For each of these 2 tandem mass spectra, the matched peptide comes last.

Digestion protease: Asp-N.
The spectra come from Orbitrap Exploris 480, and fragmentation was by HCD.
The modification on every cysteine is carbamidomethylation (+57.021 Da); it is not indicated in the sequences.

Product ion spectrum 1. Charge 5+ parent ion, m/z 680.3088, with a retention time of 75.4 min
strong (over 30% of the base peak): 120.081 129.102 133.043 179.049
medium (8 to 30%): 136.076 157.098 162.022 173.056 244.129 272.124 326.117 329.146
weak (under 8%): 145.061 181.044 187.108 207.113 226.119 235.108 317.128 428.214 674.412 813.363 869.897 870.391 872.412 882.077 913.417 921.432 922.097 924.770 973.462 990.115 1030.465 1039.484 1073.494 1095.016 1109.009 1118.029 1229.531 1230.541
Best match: DGVGVCTVCAKVCHKDHEISYAKYGSFFC as its M+3 isotope
Match probability: 90%
Formula: C147H220N40O45S4; Theoretical neutral mass: 3393.5039 Da; Share of listed intensity explained: 75%; Residues whose order the peaks leave open: D1-G2, C6-I19, S20-K23, Y24-F27
Matched peaks:
y1 179.049
y2 326.117
y10 1229.531
b2 173.056
b3 272.124
b4 329.146
b5 428.214
b23+++ 872.412
a2 145.061
a3 244.129
int GV-CO 129.102
int GV 157.098
int YA-CO 207.113
int YA 235.108
int GVC 317.128
imm(F) 120.081
imm(C(cam)) 133.043
imm(Y) 136.076
y10 13C 1230.541

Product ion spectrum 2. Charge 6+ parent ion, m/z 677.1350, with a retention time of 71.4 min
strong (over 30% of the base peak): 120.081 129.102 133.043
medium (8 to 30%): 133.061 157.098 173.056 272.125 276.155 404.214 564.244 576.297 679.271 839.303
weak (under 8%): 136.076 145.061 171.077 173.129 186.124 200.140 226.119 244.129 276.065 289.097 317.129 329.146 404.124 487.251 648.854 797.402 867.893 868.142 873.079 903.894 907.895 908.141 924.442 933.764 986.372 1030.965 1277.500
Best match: DGVGVCTVCAKVCHKDHEISYAKYGSFFCDCGAKE as its M+3 isotope
Match probability: 90%
Formula: C172H260N48O56S5; Theoretical neutral mass: 4053.7576 Da; Share of listed intensity explained: 49%; Residues whose order the peaks leave open: D1-G2, V5-Y24, G25-F27, G32-A33, K34-E35
Matched peaks:
y2 276.155
y4 404.214
y5 564.244
y6 679.271
y7 839.303
y8 986.372
y11 1277.500
b2 173.056
b3 272.125
b4 329.146
a2 145.061
a3 244.129
int CGA 289.097
int GVC 317.129
int DCGA 404.124
imm(F) 120.081
imm(C(cam)) 133.043
imm(Y) 136.076